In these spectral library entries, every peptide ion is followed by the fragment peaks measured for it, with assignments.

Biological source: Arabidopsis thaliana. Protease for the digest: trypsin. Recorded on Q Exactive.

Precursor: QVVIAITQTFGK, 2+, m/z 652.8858
327.191,24
351.203,15 [y3]
395.264,10
423.252,13
452.254,20 [y4]
494.304,8 [b5-NH3]
563.287,7 [y5-NH3]
580.311,10 [y5]
600.313,18
643.883,32 [precursor-H2O 2+]
681.357,51 [y6]
713.398,13
788.401,43
794.446,46 [y7]
865.479,100 [y8]
978.566,71 [y9]
1077.635,92 [y10]
Match probability: 99%